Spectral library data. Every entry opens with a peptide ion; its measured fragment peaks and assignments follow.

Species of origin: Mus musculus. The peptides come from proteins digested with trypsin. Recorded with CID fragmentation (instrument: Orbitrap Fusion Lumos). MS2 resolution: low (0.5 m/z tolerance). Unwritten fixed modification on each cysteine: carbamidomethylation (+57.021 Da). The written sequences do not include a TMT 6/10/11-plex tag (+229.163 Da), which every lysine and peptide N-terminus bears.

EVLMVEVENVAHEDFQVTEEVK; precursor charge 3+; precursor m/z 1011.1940
376.23 369 y1
506.24 230
677.31 342
678.37 345
686.39 302 b10++
702.29 254 b4
703.29 189
744.09 197
749.67 241
779.24 178
790.76 215 b12++
834.29 482 y5
835.41 199 y5 13C
841.25 189
846.60 191
855.08 266 b13++
870.84 220
879.67 360
881.41 233
902.42 203 a6
906.23 234
912.87 410 b14++
913.73 259
914.58 820
931.30 183
933.41 415 y6
934.99 178
940.16 237
967.42 227
975.25 553
976.82 315 b15-H2O++
980.27 273
988.46 202
990.47 290
991.41 409
993.30 999
994.21 223
995.21 458
996.38 298
1000.31 266
1026.42 214
1042.34 258
1050.42 495 b16++
1061.51 192 y7
1077.50 186
1100.05 201 b17++
1141.34 256
1142.39 233
1209.72 231
1252.57 189
1279.60 386 b20++
1288.08 182 y20++
1323.71 308 y9
1324.95 215
1329.14 275
1344.64 239
1345.64 470
1371.71 220 b10
1445.80 277
1453.88 176
1516.75 189
1646.76 320
1679.88 174
1863.85 190
Confidence: confident

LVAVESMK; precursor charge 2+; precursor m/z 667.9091
230.16 413
315.24 202 a1
343.30 731 b1
376.28 226 y1
387.36 202
414.31 110 a2
441.44 67
442.37 725 b2
475.35 42
485.38 63 a3
507.28 205 y2
513.27 687 b3
514.29 45 b3 13C
549.68 125
558.59 69
582.83 53
584.56 79
588.84 60
594.30 573 y3
601.57 43
602.49 55
612.52 454 b4
623.36 67
631.58 44
632.41 450
635.98 159
645.96 50
649.92 62
650.56 57
651.21 53
653.92 86
655.84 84
658.74 441 precursor-H2O++
659.40 68
661.84 120
686.39 71
705.35 74 y4-H2O
723.38 674 y4
724.42 75 y4 13C
741.34 456 b5
742.28 43 b5 13C
764.59 47
822.34 634 y5
823.44 52 y5 13C
828.34 179 b6
893.42 999 y6
894.35 99 y6 13C
922.80 88
941.37 67 b7-H2O
948.41 80
949.48 218
959.49 101 b7
992.65 920 y7
1006.39 48
1047.45 50
1048.42 49
1105.65 226
1160.73 62
1176.67 314
1177.71 386
1178.70 184
1179.67 254
1180.70 320
1181.70 44
Confidence: confident

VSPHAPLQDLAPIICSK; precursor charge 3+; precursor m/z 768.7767
360.15 45
376.32 175 y1
411.30 48
447.29 187
463.24 42 y2
466.31 31 b7++
473.76 154 y6++
496.75 37
497.76 29
530.22 31 b8++
572.78 46
575.37 147
587.85 162 b9++
617.48 32
623.36 117 y3 or y9++
626.32 39
629.19 60
630.06 77
638.20 35
644.46 302 b10++
650.03 70
658.89 39
670.83 72
679.86 999 b11++
688.18 50
694.41 63
695.67 36
721.28 99 b5
728.27 37 b12++
735.23 152 y11-H2O++ or y11-NH3++
736.29 123
742.07 31
747.24 175
751.00 37
752.98 28
756.68 58
759.53 45
784.98 87 b13++
792.43 54 y12++
808.95 157
821.23 140
822.39 69
823.38 53
827.91 51 y13++
834.18 32
841.34 67 b14++
863.92 36
865.30 153
872.65 32
885.89 426
894.33 43
920.66 38
921.45 50 b15++
929.57 58
945.40 58
946.45 494 y6
947.62 57 y6 13C
965.10 628 b16++
1017.39 93 y7
1179.58 40
1257.71 138
1258.77 28
1319.48 35
1358.79 119 b11
Confidence: confident